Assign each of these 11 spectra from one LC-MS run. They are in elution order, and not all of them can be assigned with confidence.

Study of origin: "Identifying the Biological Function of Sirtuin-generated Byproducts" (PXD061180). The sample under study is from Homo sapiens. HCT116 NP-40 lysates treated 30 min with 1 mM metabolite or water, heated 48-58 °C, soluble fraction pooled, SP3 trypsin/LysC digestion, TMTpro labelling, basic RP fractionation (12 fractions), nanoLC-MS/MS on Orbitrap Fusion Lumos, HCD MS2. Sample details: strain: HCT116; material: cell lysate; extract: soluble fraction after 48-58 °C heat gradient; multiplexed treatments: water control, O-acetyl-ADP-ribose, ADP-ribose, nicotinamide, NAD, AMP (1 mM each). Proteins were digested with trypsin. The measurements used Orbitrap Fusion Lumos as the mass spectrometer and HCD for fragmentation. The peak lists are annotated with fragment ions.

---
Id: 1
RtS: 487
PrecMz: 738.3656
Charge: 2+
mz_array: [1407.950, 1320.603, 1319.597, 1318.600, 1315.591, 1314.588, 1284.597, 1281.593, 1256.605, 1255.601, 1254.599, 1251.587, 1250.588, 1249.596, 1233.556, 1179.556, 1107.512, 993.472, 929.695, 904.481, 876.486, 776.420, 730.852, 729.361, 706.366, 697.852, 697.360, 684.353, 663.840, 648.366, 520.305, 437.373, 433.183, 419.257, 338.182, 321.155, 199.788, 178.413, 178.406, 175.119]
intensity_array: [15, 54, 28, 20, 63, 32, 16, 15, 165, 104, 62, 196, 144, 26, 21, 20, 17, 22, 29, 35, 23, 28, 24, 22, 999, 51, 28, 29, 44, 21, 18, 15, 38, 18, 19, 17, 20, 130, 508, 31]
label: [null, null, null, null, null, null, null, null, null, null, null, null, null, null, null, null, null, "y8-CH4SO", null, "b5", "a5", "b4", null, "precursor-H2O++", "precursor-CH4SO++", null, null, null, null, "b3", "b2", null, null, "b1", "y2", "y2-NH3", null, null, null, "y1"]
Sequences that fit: {"[+304.2071]-NTQQQM[+15.9949]SYR": "90%"}
Formula: C54[13C]7H99N17[15N]2O21S
Calculated monoisotopic mass: 1474.7159 Da
Error: +0.5 ppm
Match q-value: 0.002
Protein match: BRISC complex subunit Abraxas 2 (ABRAXAS2, Q15018)
Neutral mass: 1474.717 Da

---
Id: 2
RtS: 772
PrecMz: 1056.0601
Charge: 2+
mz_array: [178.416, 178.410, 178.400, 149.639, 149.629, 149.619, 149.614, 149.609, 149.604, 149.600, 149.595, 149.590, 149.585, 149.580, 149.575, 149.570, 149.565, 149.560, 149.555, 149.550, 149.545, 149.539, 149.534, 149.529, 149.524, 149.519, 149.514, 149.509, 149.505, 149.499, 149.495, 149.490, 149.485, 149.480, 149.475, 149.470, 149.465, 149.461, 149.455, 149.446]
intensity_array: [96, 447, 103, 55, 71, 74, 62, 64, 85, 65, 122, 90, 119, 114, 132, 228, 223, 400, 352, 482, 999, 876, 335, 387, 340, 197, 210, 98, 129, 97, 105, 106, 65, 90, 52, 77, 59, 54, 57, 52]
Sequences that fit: {"[+304.2071]-QLSGQSTSSDTTYK[+304.2071]": "60%"}
Neutral mass: 2110.106 Da

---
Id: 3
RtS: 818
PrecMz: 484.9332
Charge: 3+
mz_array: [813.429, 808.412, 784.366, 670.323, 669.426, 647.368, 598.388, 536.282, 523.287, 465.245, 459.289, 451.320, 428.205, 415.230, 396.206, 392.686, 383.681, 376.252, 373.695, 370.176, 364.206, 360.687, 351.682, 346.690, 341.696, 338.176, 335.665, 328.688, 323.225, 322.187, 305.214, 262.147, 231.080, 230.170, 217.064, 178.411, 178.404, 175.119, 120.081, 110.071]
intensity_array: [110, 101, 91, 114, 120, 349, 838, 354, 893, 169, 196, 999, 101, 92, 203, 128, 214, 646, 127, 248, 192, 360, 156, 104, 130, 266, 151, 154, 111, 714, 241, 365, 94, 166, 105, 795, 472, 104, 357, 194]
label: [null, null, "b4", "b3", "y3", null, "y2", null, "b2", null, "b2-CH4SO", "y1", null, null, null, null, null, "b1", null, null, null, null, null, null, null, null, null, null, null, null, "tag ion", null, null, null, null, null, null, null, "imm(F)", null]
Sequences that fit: {"[+304.2071]-AM[+15.9949]M[+15.9949]NAFK[+304.2071]": "99%"}
Formula: C51[13C]14H107N11[15N]4O17S2
Calculated monoisotopic mass: 1451.7762 Da
Error: +1.1 ppm
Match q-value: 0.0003
Protein match: Transcription initiation factor IIB (GTF2B, Q00403)
Neutral mass: 1451.778 Da

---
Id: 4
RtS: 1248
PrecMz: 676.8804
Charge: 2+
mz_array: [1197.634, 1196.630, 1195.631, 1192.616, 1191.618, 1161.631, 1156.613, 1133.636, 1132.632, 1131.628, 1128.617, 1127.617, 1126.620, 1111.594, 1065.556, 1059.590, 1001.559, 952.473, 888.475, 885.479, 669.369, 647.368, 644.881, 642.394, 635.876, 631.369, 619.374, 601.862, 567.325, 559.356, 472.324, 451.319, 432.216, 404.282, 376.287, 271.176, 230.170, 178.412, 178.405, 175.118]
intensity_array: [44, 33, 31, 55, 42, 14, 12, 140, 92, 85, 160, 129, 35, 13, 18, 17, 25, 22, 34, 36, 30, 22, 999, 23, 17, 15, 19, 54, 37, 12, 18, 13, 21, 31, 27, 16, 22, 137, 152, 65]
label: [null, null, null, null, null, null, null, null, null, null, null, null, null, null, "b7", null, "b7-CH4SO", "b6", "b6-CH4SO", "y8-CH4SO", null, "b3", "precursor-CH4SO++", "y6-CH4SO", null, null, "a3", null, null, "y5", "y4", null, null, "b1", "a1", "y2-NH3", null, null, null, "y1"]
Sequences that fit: {"[+304.2071]-VNEM[+15.9949]SAILR": "90%"}
Formula: C51[13C]7H102N14[15N]2O18S
Calculated monoisotopic mass: 1351.7454 Da
Error: +0.6 ppm
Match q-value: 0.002
Protein match: BLOC-1-related complex subunit 5 (BORCS5, Q969J3)
Neutral mass: 1351.746 Da

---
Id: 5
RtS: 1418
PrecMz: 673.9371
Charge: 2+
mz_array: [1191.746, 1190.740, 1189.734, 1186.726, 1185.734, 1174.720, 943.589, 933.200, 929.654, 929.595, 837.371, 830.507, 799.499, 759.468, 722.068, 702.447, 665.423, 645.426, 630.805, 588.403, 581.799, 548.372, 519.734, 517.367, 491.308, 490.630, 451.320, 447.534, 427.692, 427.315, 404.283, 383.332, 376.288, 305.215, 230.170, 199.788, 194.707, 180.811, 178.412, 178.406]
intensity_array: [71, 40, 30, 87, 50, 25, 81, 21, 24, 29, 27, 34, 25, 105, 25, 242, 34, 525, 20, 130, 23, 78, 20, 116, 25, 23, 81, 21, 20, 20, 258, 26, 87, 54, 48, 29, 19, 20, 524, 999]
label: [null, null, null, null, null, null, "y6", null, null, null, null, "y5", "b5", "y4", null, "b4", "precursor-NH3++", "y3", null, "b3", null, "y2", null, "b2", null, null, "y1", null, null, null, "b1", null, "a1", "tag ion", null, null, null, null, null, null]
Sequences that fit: {"[+304.2071]-VIANPPK[+304.2071]": "99%"}
Formula: C50[13C]14H109N11[15N]4O15
Calculated monoisotopic mass: 1345.8579 Da
Error: +1.3 ppm
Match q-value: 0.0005
Protein match: Adiponectin receptor protein 1 (ADIPOR1, Q96A54)
Neutral mass: 1345.860 Da

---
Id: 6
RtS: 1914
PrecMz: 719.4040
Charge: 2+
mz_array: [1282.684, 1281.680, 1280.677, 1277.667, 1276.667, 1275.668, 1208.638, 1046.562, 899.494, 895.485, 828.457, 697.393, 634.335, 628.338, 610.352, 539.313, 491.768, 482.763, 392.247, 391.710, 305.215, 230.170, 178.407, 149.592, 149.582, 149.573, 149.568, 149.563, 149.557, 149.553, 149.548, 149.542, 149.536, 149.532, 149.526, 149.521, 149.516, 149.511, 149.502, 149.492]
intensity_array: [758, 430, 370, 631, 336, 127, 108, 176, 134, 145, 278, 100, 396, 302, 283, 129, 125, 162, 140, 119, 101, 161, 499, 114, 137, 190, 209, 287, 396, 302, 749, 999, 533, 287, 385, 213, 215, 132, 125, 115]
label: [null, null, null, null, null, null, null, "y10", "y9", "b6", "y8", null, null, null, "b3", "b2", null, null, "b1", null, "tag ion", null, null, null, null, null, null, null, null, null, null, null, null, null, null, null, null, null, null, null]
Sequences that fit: {"[+304.2071]-SFAPSTPLTGR": "90%"}
Formula: C58[13C]7H105N15[15N]2O19
Calculated monoisotopic mass: 1436.7948 Da
Error: -1.0 ppm
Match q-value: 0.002
Protein match: Retinoblastoma-like protein 1 (RBL1, P28749)
Neutral mass: 1436.793 Da

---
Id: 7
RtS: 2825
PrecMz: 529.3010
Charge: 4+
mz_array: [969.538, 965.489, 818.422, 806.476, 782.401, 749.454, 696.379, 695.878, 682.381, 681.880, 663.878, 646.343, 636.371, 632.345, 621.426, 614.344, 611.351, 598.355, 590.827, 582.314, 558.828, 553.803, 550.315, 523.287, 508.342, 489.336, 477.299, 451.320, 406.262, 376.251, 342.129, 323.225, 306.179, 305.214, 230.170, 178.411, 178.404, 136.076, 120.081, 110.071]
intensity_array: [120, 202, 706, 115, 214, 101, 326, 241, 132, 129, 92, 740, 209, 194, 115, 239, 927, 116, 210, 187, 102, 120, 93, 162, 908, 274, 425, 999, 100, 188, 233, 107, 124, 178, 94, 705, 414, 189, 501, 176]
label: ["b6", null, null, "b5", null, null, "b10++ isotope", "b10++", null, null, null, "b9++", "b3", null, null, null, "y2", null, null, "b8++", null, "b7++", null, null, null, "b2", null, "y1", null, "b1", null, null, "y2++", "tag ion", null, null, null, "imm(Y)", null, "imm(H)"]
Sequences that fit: {"[+304.2071]-ALM[+15.9949]GLYHGQVLC[+57.0215]K[+304.2071]": "99%"}
Formula: C82[13C]14H158N20[15N]4O24S2
Calculated monoisotopic mass: 2113.1673 Da
Error: +3.6 ppm
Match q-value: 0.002
Protein match: Trifunctional enzyme subunit alpha, mitochondrial (HADHA, P40939)
Neutral mass: 2113.175 Da

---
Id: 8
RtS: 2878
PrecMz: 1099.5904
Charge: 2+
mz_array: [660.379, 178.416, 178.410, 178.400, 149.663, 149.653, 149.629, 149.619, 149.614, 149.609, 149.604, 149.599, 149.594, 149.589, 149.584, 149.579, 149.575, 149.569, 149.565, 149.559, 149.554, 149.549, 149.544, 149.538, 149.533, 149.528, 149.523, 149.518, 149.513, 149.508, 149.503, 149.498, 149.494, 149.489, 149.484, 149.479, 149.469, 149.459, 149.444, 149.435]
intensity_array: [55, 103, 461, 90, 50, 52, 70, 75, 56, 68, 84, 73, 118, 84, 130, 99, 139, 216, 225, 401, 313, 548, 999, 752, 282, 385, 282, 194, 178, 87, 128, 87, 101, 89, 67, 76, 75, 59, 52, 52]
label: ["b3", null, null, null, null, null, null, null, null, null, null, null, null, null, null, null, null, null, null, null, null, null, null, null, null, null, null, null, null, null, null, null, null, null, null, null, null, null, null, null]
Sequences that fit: {"[+304.2071]-FHAIGC[+57.0215]LETVEGEK[+304.2071]": "60%", "[+304.2071]-FHYMAALETELSGRLR": "15%"}
The evidence is split between these peptides.
Neutral mass: 2197.166 Da

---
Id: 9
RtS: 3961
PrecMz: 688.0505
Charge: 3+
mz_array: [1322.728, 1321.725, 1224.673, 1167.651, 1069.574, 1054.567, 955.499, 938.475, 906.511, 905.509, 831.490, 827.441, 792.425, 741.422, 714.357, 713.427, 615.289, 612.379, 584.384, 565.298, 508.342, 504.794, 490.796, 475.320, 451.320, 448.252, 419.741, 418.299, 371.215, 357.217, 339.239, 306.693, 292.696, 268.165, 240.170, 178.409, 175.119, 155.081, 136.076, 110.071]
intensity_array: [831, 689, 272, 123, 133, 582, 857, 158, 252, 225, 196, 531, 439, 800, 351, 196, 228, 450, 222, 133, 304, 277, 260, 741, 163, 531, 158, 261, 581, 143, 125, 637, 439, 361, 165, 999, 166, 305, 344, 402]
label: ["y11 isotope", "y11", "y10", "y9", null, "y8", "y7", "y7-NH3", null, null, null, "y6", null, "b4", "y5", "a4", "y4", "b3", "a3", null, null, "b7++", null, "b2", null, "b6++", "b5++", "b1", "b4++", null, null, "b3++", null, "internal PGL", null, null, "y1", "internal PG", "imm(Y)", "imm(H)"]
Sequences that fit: {"[+304.2071]-LGHEPGLVQLVNYYR": "99%"}
Formula: C89[13C]7H149N23[15N]2O25
Calculated monoisotopic mass: 2061.1332 Da
Error: -1.7 ppm
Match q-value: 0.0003
Protein match: Tubulin--tyrosine ligase (TTL, Q8NG68)
Neutral mass: 2061.130 Da

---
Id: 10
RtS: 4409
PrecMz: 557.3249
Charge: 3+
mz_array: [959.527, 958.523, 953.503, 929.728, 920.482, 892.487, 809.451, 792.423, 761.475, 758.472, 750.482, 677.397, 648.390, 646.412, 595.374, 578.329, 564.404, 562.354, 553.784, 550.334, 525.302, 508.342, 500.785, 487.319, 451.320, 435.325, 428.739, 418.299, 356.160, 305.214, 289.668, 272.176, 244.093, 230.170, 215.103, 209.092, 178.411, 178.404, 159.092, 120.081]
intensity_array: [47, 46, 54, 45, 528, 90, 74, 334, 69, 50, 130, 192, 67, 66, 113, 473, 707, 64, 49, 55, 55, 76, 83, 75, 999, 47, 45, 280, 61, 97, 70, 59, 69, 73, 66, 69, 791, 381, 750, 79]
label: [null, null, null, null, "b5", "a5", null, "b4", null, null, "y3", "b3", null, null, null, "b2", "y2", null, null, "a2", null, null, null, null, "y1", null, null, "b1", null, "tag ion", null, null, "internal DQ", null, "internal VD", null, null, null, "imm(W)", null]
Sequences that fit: {"[+304.2071]-LC[+57.0215]VDQWLK[+304.2071]": "99%"}
Formula: C64[13C]14H126N14[15N]4O19S
Calculated monoisotopic mass: 1668.9518 Da
Error: +0.6 ppm
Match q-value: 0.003
Protein match: E3 SUMO-protein ligase ZNF451 (ZNF451, Q9Y4E5)
Neutral mass: 1668.953 Da

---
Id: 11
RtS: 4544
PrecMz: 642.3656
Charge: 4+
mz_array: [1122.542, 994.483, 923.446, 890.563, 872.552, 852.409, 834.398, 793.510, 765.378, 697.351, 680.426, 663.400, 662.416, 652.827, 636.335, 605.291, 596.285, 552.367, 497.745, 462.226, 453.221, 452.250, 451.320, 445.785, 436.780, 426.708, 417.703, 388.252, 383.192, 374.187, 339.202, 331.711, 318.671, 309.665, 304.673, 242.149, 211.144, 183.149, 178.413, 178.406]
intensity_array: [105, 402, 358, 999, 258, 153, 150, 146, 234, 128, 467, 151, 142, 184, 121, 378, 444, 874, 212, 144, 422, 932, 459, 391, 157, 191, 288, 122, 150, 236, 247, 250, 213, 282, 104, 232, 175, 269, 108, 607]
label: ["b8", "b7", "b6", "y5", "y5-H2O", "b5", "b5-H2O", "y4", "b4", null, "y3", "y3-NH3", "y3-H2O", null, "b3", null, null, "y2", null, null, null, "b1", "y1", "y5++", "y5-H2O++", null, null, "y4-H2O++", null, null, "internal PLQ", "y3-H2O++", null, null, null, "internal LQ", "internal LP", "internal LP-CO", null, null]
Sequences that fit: {"[+304.2071]-M[+15.9949]PSESAAQSLAVALPLQTK[+304.2071]": "99%"}
Formula: C100[13C]14H194N24[15N]4O35S
Calculated monoisotopic mass: 2565.4333 Da
Error: -0.0 ppm
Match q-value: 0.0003
Protein match: Pleiotropic regulator 1 (PLRG1, O43660)
Neutral mass: 2565.433 Da